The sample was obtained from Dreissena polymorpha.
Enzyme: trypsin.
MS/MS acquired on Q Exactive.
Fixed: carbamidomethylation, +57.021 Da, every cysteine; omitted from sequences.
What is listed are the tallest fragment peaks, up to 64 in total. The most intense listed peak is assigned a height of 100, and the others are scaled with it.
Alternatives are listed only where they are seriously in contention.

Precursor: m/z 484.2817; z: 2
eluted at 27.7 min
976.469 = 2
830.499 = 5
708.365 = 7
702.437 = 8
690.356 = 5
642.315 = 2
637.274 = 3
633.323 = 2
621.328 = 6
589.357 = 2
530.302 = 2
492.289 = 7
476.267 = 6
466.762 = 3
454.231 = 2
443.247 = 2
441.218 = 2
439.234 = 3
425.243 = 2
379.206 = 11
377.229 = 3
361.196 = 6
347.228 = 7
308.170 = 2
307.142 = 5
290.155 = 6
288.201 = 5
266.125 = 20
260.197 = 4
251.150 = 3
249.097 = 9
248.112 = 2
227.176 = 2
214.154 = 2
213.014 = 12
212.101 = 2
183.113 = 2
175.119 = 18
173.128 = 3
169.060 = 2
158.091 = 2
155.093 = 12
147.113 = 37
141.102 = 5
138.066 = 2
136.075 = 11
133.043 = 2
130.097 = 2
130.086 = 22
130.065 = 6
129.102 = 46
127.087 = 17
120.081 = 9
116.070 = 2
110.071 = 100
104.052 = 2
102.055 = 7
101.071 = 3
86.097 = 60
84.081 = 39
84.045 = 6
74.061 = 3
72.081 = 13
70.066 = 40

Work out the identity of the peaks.
y1 = 147.113 | y2 = 260.197 | y3 = 347.228 | y4 = 476.267 | y5 = 589.357 | y6 = 702.437 | y7 = 830.499 | b2 = 266.125 | b3 = 379.206 | b4 = 492.289 | b5 = 621.328 | b6 = 708.365 | y1-H2O = 129.102 | y1-NH3 = 130.086 | b2-H2O = 248.112 | b2-NH3 = 249.097 | b3-H2O = 361.196 | b6-H2O = 690.356 | II internal = 227.176 | IIES internal = 443.247 | imm(E-H2O) = 84.045 | imm(K-NH3) = 84.081 | imm(L/I) = 86.097 | imm(Q) = 101.071 | imm(E) = 102.055 | imm(H) = 110.071

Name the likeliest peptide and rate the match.
1) HQIIESIK	99%

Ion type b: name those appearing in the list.
b2, b3, b4, b5 and b6.

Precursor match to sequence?
The calculated m/z is 484.2822, so the error is -1.0 ppm.

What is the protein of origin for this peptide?
Exocyst complex component 8 (DPMN_123023, A0A9D4GQI3), residues 526 to 533.

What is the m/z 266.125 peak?
m/z 266.125 is due to b2, that is, the first 2 residues (HQ), charge 1+.